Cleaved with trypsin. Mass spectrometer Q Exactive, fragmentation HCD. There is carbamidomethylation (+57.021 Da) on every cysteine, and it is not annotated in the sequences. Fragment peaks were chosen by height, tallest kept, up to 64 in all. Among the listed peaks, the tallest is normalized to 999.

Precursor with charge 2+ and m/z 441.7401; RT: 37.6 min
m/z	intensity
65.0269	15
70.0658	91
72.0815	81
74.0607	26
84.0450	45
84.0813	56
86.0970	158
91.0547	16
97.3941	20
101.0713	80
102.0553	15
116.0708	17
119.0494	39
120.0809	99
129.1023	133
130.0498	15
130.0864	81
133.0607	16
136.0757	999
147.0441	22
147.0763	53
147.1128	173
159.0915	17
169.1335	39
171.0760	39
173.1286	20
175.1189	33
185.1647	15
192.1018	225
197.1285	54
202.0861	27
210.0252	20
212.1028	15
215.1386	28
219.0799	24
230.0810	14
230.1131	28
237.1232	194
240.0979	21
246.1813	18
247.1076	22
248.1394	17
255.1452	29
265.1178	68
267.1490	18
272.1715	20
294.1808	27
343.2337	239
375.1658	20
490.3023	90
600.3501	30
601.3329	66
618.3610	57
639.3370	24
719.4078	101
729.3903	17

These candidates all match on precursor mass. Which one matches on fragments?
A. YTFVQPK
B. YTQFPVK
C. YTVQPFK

Candidate B. Match counts for b and y ions: 4 for A, 7 for B and 5 for C.

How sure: 99%
Assignments:
imm Y 136.0757
y3 343.2337
a2 237.1232
y1 147.1128
y1-H2O 129.1023
y6 719.4078
imm F 120.0809
imm P 70.0658
y4 490.3023
y1-NH3 130.0864
imm V 72.0815
imm Q 101.0713
b2 265.1178
y5-NH3 601.3329
y5 618.3610
imm K-NH3 84.0813
int(PV) 197.1285
imm Q-NH3 84.0450
int(PV-CO) 169.1335
int(TQ) 230.1131
imm T 74.0607
b2-H2O 247.1076
b3-H2O 375.1658
y2 246.1813
int(TQ-H2O) 212.1028